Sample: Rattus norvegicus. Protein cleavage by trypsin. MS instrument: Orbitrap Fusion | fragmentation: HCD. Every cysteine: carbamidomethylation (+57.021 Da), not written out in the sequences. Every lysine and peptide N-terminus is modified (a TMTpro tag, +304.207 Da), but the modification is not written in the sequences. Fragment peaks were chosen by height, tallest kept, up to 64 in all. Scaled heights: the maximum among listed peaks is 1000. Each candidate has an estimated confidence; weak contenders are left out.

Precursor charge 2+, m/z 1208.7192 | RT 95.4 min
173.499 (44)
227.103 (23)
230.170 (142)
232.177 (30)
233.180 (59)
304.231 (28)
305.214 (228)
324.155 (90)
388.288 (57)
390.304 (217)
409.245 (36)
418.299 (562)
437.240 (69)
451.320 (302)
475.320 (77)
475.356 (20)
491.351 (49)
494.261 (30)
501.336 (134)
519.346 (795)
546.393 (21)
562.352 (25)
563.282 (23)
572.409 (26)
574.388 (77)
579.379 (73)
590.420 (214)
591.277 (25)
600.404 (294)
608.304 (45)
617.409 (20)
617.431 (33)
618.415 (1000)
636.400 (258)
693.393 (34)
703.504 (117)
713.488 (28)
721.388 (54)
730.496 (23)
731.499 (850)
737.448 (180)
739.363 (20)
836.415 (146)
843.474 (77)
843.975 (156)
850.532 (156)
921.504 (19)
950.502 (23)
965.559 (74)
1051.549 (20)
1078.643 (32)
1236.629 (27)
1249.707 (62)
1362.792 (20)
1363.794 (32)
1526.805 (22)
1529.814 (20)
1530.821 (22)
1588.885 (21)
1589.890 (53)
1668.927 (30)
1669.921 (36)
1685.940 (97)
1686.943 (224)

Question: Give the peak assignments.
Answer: 227.103 -> PE internal, 305.214 -> tag ion, 324.155 -> PPE internal, 390.304 -> a1, 418.299 -> b1, 437.240 -> LPPE internal, 451.320 -> y1, 491.351 -> a2, 494.261 -> PPELG internal, 501.336 -> b2-18, 519.346 -> b2, 562.352 -> y2-17, 579.379 -> y2, 590.420 -> a3, 600.404 -> b3-18, 608.304 -> PPELGN internal, 618.415 -> b3, 636.400 -> y3, 703.504 -> a4, 713.488 -> b4-18, 731.499 -> b4, 737.448 -> y4, 843.474 -> y13^2, 850.532 -> y5, 965.559 -> y6, 1078.643 -> y7, 1249.707 -> y9, 1362.792 -> y10, 1363.794 -> y10+i, 1588.885 -> y12, 1668.927 -> y13-17, 1669.921 -> y13-17+i, 1685.940 -> y13

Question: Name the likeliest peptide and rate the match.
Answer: LTVLPPELGNLDLTGQK, 99%

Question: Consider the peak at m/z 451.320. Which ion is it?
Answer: The signal at m/z 451.320 is annotated y1: the last residue (K), charge 1+.

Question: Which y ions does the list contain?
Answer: y1, y2, y3, y4, y5, y6, y7, y9, y10, y12 and y13.

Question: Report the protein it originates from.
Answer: Ras suppressor protein 1 (Rsu1, A0A8I5ZQM5), residues 192 to 208 (shared; other genes: 1).

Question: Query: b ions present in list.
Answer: b1, b2, b3 and b4.